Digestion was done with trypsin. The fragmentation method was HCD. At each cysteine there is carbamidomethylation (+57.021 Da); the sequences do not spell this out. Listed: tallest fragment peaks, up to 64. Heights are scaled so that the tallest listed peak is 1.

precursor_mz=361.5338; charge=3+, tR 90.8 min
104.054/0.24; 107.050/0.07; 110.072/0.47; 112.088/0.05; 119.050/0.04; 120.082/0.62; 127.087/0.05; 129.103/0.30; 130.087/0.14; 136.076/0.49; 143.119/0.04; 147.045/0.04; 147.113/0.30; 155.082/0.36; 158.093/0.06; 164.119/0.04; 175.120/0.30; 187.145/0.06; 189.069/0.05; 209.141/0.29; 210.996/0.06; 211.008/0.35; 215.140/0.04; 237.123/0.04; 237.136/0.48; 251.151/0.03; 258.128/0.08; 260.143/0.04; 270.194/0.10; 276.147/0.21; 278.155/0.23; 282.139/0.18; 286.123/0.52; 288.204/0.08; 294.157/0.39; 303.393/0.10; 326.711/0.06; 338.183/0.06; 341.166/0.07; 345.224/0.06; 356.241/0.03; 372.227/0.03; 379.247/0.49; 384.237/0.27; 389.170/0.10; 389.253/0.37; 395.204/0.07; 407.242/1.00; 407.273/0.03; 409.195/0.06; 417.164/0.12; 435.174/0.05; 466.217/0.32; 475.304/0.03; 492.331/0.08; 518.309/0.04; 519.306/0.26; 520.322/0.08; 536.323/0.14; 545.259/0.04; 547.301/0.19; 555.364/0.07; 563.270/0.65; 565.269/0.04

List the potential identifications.
HVGLIPGMMK (prob. 99%)

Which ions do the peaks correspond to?
147.11 is y1; 278.16 is y2; 409.20 is y3; 466.22 is y4; 563.27 is y5; 282.14 is y5²⁺; 237.14 is b2; 294.16 is b3; 407.24 is b4; 520.32 is b5; 129.10 is y1-H2O; 130.09 is y1-NH3; 260.14 is y2-H2O; 276.15 is b3-H2O; 209.14 is a2; 379.25 is a4; 492.33 is a5; 127.09 is int. PG-CO; 155.08 is int. PG; 189.07 is int. GM; 286.12 is int. PGM; 417.16 is int. PGMM; 104.05 is imm. M; 110.07 is imm. H